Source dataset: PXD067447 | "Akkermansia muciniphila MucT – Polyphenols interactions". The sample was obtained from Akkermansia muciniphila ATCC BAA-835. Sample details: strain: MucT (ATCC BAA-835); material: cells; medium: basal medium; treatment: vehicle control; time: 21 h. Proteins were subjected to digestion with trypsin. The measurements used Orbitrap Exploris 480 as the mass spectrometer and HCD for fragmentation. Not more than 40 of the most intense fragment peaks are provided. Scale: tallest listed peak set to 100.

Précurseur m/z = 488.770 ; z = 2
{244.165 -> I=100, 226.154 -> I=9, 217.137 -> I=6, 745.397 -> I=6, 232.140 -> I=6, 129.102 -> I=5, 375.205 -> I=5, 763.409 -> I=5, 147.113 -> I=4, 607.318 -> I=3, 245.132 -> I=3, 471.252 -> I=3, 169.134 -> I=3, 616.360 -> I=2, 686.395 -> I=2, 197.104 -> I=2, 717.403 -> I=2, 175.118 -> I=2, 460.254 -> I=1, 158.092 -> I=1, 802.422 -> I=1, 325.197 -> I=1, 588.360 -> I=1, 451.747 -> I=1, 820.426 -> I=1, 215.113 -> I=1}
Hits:
- GRGVFVEGR [0.99]
Modified residues: none; Theoretical neutral mass: 975.5250 Da; Intensity explained: 20%; Bond coverage: 6 of 8; Taxon: Akkermansia muciniphila; Stretches of unproven order: G1-R2, G3-V4
Annotation: 175.118 y1+ | 232.140 y2+ | 460.254 y4+ | 607.318 y5+ | 763.409 y7+ | 616.360 b6+ | 745.397 b7+ | 802.422 b8+ | 158.092 y1-NH3+ | 215.113 y2-NH3+ | 451.747 y8-NH3++ | 197.104 b2-NH3+ | 588.360 a6+ | 717.403 a7+